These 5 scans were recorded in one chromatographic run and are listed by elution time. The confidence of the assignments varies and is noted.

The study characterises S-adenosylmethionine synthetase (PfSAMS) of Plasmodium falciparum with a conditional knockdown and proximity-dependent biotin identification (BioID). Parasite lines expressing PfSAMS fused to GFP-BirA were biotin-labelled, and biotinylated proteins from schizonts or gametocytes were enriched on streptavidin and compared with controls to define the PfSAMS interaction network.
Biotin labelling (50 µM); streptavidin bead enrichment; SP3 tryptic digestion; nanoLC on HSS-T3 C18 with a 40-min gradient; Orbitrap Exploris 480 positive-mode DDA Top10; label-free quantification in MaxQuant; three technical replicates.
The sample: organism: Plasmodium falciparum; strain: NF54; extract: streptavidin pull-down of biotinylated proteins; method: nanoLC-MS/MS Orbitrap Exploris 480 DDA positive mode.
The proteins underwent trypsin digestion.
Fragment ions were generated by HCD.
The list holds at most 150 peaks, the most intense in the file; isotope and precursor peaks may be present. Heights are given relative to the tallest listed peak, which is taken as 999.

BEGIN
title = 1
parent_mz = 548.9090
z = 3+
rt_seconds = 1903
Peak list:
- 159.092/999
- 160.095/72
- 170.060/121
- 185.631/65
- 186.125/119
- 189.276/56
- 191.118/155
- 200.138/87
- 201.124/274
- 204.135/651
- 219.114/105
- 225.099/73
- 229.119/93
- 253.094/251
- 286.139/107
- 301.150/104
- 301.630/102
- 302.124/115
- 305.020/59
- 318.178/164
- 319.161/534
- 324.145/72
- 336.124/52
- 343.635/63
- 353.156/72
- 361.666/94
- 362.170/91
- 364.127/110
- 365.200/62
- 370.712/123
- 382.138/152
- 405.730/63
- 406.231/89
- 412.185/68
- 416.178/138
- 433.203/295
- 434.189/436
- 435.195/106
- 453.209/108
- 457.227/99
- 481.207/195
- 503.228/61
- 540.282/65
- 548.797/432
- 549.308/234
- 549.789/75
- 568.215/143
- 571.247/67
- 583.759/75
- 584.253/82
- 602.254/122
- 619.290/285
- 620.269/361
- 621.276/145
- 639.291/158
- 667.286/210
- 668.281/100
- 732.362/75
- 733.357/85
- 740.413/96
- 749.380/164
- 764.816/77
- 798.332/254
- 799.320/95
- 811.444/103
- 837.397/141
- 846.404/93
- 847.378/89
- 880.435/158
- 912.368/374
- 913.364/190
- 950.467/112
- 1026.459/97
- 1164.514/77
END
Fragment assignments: imm. W = 159.092, y2 = 204.135, y3 = 319.161, y4 = 434.189, b7 = 912.368, y5 = 620.269, a2 = 201.124, b6 = 798.332, int(DH) = 253.094, b5 = 667.286, b4 = 481.207, b7 iso1 = 913.364, a5 = 639.291, int(EDH) = 382.138, y5 iso1 = 621.276, int(EDHW) = 568.215, y4-H2O = 416.178, y5-H2O = 602.254, y2-H2O = 186.125, y5-NH3 2+ = 302.124, int(EDH-H2O) = 364.127, a4 = 453.209, y4 iso1 = 435.195, y3-H2O = 301.150, y5-H2O 2+ = 301.630, b2 = 229.119, y6 = 733.357, y12-NH3 2+ = 764.816, y9 = 1164.514, int(DH-CO) = 225.099, imm. W iso1 = 160.095, int(HW) = 324.145
Candidate: VEDHWMNLWDN[Deamidated]GK
Estimated confidence: 98%
Matched intensity: 59%; Stretches of unproven order: V1-E2, D3-H4, G12-K13

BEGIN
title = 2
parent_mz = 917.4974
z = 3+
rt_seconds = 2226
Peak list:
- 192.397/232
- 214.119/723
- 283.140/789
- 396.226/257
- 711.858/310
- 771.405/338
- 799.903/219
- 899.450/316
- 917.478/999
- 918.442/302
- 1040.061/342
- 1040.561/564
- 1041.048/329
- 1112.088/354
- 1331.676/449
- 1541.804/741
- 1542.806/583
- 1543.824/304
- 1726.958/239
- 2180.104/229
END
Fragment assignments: b3-H2O = 283.140, y14 = 1541.804, b2 = 214.119, y14 iso1 = 1542.806, y20 2+ iso1 = 1040.561, y12 = 1331.676, y22 2+ = 1112.088, y20 2+ = 1040.061, y14 2+ = 771.405, y17 2+ = 899.450, b4-H2O = 396.226
Candidate: NVSIIGSPLAAGQPLGGVQLAC[Carbamidomethyl]DDLRK as its M+1 isotope
Estimated confidence: 60%

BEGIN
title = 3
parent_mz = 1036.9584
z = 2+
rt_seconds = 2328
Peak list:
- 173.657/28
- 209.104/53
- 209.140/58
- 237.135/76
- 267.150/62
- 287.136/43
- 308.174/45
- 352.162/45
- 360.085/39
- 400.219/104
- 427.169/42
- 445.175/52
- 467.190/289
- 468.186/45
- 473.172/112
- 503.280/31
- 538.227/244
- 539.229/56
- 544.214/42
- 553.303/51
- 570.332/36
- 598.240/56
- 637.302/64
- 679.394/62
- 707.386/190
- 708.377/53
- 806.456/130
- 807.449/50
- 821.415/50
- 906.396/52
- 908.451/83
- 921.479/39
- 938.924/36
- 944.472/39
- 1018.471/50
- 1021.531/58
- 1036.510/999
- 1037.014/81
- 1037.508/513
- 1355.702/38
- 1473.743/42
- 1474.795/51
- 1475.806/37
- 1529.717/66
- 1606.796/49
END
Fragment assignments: b4 = 473.172, y8 = 908.451, y13 = 1529.717, y9 = 1021.531, a4 = 445.175, y7 = 821.415, b5 = 544.214, b3 = 360.085, y4 = 503.280
Candidate: C[Pyro-carbamidomethyl]DTLASNC[Carbamidomethyl]FLSGNFNIEK
Estimated confidence: 40%

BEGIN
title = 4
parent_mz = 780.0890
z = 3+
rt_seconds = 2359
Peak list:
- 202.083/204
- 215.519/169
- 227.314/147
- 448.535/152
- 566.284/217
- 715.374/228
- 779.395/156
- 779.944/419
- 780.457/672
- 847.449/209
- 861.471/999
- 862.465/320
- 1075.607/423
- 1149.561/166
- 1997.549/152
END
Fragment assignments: y7 = 861.471, y9 = 1075.607, b11-H2O 2+ = 566.284, b2 = 202.083, b11 = 1149.561
Candidate: NSIVVHSNPSNITIPIEDFIK as its M+1 isotope
Estimated confidence: 60%

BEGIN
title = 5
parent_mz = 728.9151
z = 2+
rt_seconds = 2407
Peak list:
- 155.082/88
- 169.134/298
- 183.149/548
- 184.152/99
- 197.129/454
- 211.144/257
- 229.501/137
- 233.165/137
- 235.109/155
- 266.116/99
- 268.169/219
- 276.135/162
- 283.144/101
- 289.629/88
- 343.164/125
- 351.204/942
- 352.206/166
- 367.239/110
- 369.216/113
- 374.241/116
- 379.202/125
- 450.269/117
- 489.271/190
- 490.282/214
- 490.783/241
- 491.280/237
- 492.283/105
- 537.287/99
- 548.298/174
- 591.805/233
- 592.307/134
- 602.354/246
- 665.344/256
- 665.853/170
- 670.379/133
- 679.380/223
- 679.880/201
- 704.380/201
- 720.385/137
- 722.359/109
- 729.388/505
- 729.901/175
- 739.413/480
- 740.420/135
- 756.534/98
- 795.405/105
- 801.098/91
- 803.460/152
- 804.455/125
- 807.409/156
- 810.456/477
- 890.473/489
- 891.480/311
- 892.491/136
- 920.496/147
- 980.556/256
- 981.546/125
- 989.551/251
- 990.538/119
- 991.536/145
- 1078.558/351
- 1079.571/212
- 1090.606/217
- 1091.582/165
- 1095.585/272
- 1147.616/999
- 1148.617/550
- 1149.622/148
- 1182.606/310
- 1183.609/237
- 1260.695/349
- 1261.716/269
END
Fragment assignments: y11 = 1147.616, y11 iso1 = 1148.617, y8 = 890.473, b2 = 197.129, y12 = 1260.695, y8 iso1 = 891.480, a2 = 169.134, y9 = 989.551, y13 2+ = 679.380, int(PIG) = 268.169, y10 = 1090.606, y4 = 490.282, y6 = 704.380, y13 2+ iso1 = 679.880, y7 = 803.460, y11 iso2 = 1149.622, y8 iso2 = 892.491, y13-H2O 2+ = 670.379, b5-H2O = 450.269, int(PIGT) = 369.216, b4 = 367.239, y10-NH3 2+ = 537.287
Candidate: VPIGTVSVVDLVCR
Estimated confidence: 99%
Matched intensity: 36%; Stretches of unproven order: V9-D10, L11-R14